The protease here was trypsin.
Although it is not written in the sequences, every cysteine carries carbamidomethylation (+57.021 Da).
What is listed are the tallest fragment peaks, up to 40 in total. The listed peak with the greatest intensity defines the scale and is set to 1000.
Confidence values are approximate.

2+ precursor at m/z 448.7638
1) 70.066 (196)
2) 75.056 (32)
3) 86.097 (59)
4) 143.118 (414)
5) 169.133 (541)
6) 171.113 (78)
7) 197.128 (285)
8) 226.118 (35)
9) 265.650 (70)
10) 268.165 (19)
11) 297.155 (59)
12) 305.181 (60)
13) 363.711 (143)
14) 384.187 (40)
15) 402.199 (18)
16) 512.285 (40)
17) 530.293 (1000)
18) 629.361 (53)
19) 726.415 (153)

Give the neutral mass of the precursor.
895.513 Da, where the mass equals 2 times (m/z − 1.00728).

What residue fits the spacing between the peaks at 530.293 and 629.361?
The gap amounts to 99.068; the matching residue is valine (V) at residue mass 99.068.

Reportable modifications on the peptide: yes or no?
No reportable modification.

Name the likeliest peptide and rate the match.
GIPVPQASK (prob. 0.99)

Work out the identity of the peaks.
530.293	y5
169.133	int PV-CO
143.118	a2
197.128	int PV
70.066	imm P
726.415	y7
363.711	y7 2+
171.113	b2
265.650	y5 2+
305.181	y3
297.155	int PQA
86.097	imm L/I
629.361	y6
384.187	int PQAS
512.285	y5-H2O
226.118	int PQ
268.165	b3

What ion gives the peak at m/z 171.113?
m/z 171.113 = b2; the first 2 residues (GI), charge 1+.

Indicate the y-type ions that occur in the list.
y3, y5, y6 and y7.

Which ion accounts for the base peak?
You are looking at y5 at m/z 530.293, which corresponds to the last 5 residues (PQASK), charge 1+.

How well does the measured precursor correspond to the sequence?
Calculated m/z 448.7636 implies an error of +0.4 ppm.